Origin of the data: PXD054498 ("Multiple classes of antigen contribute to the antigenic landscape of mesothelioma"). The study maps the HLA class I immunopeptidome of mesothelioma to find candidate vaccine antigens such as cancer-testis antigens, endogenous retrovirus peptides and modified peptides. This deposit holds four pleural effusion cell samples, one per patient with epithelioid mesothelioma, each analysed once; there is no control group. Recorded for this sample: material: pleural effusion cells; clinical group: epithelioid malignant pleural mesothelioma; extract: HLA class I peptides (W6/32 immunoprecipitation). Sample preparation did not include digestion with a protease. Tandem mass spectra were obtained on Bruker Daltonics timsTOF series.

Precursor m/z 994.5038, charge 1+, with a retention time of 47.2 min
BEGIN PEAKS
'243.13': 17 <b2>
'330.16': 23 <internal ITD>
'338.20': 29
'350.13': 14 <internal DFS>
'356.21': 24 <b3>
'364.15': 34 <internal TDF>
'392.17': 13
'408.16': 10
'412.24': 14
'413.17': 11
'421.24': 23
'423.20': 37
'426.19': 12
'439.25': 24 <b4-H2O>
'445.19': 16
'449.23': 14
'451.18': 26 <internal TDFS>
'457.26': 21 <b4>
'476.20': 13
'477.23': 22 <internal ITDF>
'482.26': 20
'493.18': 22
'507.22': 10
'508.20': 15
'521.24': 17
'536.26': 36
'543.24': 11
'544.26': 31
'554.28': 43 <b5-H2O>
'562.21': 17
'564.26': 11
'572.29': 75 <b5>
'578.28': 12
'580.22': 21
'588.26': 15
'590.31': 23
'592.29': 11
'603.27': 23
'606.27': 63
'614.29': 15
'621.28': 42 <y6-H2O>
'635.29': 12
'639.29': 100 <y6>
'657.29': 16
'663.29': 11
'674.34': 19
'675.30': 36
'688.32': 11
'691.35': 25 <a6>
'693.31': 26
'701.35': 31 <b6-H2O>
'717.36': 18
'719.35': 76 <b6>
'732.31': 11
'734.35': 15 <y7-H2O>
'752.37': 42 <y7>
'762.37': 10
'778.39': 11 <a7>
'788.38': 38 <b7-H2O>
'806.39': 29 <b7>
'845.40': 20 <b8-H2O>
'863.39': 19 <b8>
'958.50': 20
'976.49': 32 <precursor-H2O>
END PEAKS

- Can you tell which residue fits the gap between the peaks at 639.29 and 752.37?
  Taking the difference yields 113.08, in agreement with leucine or isoleucine (L/I), residue mass 113.08.

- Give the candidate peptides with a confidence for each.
  1) EIITDFSGI	firm, 99%

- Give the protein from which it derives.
  General transcription factor 3C polypeptide 3 (GTF3C3, Q9Y5Q9), residues 347 to 355.

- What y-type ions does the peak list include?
  y6 and y7.

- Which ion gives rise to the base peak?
  The peak at m/z 639.29 comes from y6, that is, the last 6 residues (TDFSGI), charge 1+.